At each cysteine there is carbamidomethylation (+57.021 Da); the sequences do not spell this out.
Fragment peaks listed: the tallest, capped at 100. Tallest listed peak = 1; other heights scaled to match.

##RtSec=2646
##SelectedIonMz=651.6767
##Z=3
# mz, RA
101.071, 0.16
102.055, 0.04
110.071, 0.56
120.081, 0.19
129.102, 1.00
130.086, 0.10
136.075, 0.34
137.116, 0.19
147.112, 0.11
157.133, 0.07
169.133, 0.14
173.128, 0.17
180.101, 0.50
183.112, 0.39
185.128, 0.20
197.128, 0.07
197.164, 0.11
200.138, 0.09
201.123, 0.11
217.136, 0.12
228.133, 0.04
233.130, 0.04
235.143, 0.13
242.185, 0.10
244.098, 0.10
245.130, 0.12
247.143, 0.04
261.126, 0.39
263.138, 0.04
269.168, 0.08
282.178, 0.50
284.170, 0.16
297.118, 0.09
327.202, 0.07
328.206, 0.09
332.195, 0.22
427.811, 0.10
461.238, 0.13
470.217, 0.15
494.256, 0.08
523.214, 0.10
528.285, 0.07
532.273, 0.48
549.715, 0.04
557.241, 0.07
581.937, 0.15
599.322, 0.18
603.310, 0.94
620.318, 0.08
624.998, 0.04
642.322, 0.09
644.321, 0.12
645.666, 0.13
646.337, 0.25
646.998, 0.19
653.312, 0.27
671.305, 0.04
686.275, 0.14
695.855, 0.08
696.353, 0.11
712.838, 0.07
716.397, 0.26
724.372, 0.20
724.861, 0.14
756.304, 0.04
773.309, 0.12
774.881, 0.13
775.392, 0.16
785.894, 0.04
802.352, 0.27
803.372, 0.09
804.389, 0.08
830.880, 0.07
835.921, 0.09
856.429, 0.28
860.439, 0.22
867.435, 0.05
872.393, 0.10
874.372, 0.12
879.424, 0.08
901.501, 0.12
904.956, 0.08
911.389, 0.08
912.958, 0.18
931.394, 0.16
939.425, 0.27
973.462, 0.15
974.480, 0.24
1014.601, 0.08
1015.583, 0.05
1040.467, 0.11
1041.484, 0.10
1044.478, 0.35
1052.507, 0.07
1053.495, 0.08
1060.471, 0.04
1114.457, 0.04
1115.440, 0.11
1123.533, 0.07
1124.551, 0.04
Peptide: KLYTGPGLAIHCMQVHK
Confidence: confident, 99%
Mods: only the fixed ones; Formula: C87H141N25O22S2; Theoretical neutral mass: 1952.0124 Da; Precursor mass error: -2.1 ppm; Share of listed intensity explained: 28%; Source protein: BUB3-interacting and GLEBS motif-containing protein ZNF207 (ZNF207, O43670); Protein positions: 43-59; Measured neutral mass: 1952.008 Da; Order not fixed by the main ion series: P6-L8, H11-Q14
Explained peaks: 129.10 -> y1-H2O+; 110.07 -> immonium H; 136.08 -> immonium Y; 856.43 -> y15++; 939.43 -> y7+; 724.37 -> y13++; 912.96 -> y16++; 284.17 -> y2+; 101.07 -> immonium Q; 470.22 -> y7++; 645.67 -> parent-H2O+++; 774.88 -> y14++; 901.50 -> b9+; 696.35 -> y12++ iso1; 147.11 -> y1+; 242.19 -> b2+; 130.09 -> y1-NH3+; 695.86 -> y12++; 1014.60 -> b10+; 1123.53 -> y9+; 1052.51 -> y8+; 785.89 -> b14++

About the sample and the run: Material from Homo sapiens was analysed. Conditions of this sample: extract: whole proteome; method: triplex SILAC (light/medium/heavy), basic reversed-phase fractionation, Q Exactive; silac mix: light lenalidomide 1 uM, medium lenalidomide 10 uM, heavy DMSO; fraction: 18. Protease for the digest: trypsin. Fragmentation was done with HCD.